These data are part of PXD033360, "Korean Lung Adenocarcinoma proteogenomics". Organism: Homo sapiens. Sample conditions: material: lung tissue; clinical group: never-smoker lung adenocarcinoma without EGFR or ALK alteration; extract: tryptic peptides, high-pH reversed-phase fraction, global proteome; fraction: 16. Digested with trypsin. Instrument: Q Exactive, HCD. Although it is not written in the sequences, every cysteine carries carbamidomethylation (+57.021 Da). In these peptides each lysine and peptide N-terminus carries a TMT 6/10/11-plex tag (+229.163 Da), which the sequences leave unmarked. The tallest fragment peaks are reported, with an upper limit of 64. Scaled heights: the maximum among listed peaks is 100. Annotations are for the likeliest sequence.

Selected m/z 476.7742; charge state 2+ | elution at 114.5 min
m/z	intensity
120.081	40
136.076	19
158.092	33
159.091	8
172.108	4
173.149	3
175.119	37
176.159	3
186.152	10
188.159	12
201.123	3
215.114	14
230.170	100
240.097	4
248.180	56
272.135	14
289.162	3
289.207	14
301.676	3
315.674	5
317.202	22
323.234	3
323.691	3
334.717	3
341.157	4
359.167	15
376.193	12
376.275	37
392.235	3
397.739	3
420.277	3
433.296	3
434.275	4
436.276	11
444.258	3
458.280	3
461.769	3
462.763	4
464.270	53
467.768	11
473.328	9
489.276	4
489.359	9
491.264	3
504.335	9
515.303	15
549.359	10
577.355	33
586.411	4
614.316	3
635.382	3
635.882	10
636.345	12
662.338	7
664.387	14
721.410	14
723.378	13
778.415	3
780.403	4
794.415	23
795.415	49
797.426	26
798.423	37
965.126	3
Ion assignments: 175.119 = y1+; 289.162 = y3+; 376.193 = y4+; 489.276 = y5+; 636.345 = y6+; 317.202 = b1+; 464.270 = b2+; 577.355 = b3+; 664.387 = b4+; 721.410 = b5+; 158.092 = y1-NH3+; 215.114 = y2-NH3+; 272.135 = y3-NH3+; 359.167 = y4-NH3+; 289.207 = a1+; 436.276 = a2+; 549.359 = a3+; 467.768 = precursor-H2O++; 201.123 = internal LS; 120.081 = immonium F; 230.170 = cleaved tag
Proposed peptide: SFLSGGR, 0.99
Elemental formula: C39[13C]4H70N11[15N]O12 | Intensity explained: 52% | Measured neutral mass: 951.534 Da